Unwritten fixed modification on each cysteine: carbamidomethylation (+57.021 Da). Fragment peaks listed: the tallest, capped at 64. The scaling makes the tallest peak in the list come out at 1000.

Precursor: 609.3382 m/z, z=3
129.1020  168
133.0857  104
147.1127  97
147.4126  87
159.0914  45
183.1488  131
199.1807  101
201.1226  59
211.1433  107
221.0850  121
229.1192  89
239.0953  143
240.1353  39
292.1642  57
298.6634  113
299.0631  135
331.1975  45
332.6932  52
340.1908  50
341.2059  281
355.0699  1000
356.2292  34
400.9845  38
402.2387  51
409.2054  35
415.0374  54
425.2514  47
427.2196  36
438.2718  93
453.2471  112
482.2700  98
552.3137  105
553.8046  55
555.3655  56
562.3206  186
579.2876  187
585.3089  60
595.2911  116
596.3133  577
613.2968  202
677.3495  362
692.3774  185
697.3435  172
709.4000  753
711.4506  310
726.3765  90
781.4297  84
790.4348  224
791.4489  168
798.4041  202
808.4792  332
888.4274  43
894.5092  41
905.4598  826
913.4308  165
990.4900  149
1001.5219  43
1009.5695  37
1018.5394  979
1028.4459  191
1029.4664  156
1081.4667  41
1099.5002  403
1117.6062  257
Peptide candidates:
1) KQPQNIVIDLDSQTVK | firm
Mods: none | Molecular formula: C79H136N22O27 | Precursor error: -1.0 ppm | Share of listed intensity explained: 53% | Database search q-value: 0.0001
Peak assignments: y1 (147.11), y5 (562.32), y6 (677.35), y7 (790.43), y8 (905.46), y9 (1018.54), y10 (1117.61), b4 (482.27), b5 (596.31), b5++ (298.66), b6 (709.40), b7 (808.48), y1-H2O (129.10), y8-NH3 (888.43), y9-NH3 (1001.52), b2-NH3 (240.14), b5-NH3 (579.29), b6-NH3 (692.38), b7-NH3 (791.45), int. TV (201.12), int. ID (229.12), int. PQNI (453.25), int. PQNIV (552.31)

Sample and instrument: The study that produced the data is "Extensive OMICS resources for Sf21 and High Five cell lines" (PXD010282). Species in the dataset: Spodoptera frugiperda and Trichoplusia ni. Recorded for this sample: strain: High Five; material: cells; extract: tryptic peptides, high pH reversed-phase prefractionated; method: MaxQuant Andromeda peak list, HCD FTMS. Enzyme: trypsin. Note that fragments of known charge are reported as if singly charged.